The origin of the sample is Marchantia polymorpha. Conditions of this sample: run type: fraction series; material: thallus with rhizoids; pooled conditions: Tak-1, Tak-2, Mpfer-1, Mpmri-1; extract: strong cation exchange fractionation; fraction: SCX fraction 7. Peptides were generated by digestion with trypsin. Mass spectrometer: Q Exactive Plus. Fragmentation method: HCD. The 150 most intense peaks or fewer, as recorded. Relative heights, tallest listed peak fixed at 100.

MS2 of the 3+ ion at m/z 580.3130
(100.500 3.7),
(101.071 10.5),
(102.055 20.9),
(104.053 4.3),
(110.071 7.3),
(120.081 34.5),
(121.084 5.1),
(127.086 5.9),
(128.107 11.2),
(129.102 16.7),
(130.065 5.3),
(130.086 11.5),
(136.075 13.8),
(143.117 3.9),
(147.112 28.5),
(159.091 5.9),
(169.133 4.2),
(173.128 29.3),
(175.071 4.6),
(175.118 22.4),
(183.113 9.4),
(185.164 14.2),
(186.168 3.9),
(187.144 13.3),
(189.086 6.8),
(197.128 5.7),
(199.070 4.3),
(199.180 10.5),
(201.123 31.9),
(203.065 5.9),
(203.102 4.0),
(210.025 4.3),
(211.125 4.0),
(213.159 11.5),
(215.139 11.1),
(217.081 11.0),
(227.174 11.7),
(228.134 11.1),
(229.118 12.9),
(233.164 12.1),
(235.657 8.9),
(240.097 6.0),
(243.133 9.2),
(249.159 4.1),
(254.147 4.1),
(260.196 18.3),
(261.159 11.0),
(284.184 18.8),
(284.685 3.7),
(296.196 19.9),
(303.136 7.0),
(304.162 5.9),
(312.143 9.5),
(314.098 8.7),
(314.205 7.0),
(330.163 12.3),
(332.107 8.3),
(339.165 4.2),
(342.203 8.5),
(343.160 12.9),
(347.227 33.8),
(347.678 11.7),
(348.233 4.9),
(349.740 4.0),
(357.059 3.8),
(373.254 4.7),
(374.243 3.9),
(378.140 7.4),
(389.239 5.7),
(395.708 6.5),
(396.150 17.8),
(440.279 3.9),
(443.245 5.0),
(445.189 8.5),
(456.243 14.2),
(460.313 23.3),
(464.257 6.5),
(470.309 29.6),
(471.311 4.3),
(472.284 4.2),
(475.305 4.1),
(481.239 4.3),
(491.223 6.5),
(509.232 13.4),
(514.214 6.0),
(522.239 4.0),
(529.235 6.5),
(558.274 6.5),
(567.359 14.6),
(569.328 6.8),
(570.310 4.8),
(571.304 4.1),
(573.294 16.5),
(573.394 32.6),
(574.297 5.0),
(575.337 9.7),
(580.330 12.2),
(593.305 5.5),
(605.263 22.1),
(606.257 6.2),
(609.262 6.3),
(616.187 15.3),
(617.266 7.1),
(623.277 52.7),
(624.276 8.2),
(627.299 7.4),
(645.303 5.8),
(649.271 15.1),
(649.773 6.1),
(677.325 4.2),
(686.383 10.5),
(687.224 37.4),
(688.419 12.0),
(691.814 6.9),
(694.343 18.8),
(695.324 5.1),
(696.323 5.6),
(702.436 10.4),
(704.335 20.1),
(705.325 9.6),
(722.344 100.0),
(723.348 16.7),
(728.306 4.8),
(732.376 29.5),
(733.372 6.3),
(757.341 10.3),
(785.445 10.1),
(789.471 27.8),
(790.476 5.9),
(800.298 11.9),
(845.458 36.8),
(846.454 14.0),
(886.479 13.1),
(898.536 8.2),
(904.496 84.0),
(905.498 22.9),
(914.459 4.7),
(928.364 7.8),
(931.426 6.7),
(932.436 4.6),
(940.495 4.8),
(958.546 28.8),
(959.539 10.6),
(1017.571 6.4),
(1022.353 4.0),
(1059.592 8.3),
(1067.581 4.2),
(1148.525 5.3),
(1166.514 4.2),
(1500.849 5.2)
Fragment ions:
y1 147.11
y2 260.20
y3 347.23
y4 460.31
y5 573.39
y6 702.44
y7 789.47
y8 904.50
y9 1017.57
b3 396.15
b4 509.23
b5 623.28
b5 2+ 312.14
b6 722.34
y1-H2O 129.10
y1-NH3 130.09
y8-H2O 886.48
b3-H2O 378.14
b4-H2O 491.22
b5-H2O 605.26
b5-H2O 2+ 303.14
b6-H2O 704.34
b6-NH3 705.33
b10-H2O 1148.53
a1 102.06
a4 481.24
LLS-H2O internal 296.20
DSE-H2O internal 314.10
LLS internal 314.21
SEL internal 330.16
DSE internal 332.11
SELL internal 443.25
IDSE internal 445.19
HINV internal 464.26
Imm-H 110.07
y3 iso1 348.23
b5 iso1 624.28
b6 iso1 723.35
y7 iso1 790.48
y8 iso1 905.50
Candidate: EEHINVIDSELLSLK (prob. 99%)
Mods: none
Chemical formula: C76H127N19O27
Error: +1.3 ppm
Matched intensity: 41%
Cleavages seen: 12 of 14
Order not fixed by the main ion series: E1-H3
Likely co-fragmented peptide: FLLVLPATER/2 at m/z 579.85, with y1 175.12, b2 261.16, y2 304.16, b3 374.24, y5 573.29, y6 686.38, y7 785.45, y8 898.54